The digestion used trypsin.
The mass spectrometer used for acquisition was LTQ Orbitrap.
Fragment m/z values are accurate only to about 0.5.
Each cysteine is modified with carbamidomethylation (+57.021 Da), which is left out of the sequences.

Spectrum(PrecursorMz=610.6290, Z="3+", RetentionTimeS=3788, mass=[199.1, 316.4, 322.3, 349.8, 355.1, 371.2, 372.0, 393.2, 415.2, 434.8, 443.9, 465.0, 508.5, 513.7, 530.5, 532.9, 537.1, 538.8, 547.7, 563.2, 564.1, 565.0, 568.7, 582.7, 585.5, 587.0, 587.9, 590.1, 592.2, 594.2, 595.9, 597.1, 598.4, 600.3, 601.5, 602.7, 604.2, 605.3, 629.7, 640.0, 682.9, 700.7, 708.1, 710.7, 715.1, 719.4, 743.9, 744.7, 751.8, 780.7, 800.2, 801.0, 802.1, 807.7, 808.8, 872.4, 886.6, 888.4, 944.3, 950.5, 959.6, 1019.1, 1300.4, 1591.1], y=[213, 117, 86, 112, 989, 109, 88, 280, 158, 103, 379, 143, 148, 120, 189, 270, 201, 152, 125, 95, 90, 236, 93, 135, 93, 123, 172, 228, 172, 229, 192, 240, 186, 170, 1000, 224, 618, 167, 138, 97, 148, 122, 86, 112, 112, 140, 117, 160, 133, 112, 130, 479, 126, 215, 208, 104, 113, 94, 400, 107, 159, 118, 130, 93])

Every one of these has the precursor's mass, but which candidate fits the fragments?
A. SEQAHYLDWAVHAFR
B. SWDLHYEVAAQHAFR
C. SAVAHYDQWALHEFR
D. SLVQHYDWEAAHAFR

The answer is A. Matched b and y ion counts: 15 for A, 10 for B, 9 for C and 9 for D.

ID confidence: 0.99
Peaks accounted for: 199.1 (b2-H2O) | 322.3 (y2) | 393.2 (y3) | 415.2 (b7^2+) | 443.9 (y7^2+) | 530.5 (y4) | 538.8 (y13^3+) | 592.2 (b10-H2O^2+) | 601.5 (b10^2+) | 708.1 (y11^2+) | 719.4 (b12^2+) | 807.7 (y13^2+) | 872.4 (y14^2+) | 944.3 (b8) | 1300.4 (b11)